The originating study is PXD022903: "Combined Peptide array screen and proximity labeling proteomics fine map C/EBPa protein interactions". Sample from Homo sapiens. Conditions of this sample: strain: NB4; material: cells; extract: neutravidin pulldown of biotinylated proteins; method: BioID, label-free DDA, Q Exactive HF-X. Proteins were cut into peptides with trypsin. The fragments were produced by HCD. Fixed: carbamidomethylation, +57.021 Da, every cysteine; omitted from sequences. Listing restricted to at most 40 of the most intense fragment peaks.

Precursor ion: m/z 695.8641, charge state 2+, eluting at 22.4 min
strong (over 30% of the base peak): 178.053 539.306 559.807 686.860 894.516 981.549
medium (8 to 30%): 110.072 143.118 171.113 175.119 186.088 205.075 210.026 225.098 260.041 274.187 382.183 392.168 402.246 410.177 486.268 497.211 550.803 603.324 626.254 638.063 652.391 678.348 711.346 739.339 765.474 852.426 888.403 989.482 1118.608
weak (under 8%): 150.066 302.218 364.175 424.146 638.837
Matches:
  GGASHSELIHNLR (99%)
Precursor error: +1.7 ppm
Cleavages seen: 10 of 12
From protein: Protein-L-isoaspartate(D-aspartate) O-methyltransferase (PCMT1, P22061)
Protein positions: 6-18
Taxon: Homo sapiens
Observed mass: 1389.714 Da
Cleavage: one end was not made by the enzyme
Order taken from the database: N11-L12
Peak assignments:
| m/z | ion |
|---|---|
| 981.549 | y(8)+ |
| 686.860 | precursor-H2O++ |
| 559.807 | y(9)++ |
| 539.306 | y(4)+ |
| 894.516 | y(7)+ |
| 652.391 | y(5)+ |
| 410.177 | b(5)+ |
| 603.324 | y(10)++ |
| 382.183 | a(5)+ |
| 550.803 | y(9)-H2O++ |
| 739.339 | b(8)+ |
| 765.474 | y(6)+ |
| 497.211 | b(6)+ |
| 626.254 | b(7)+ |
| 402.246 | y(3)+ |
| 175.119 | y(1)+ |
| 110.072 | H immonium |
| 392.168 | b(5)-H2O+ |
| 852.426 | b(9)+ |
| 225.098 | internal SH |
| 1118.608 | y(9)+ |
| 186.088 | b(3)+ |
| 989.482 | b(10)+ |
| 711.346 | a(8)+ |
| 638.837 | y(11)++ |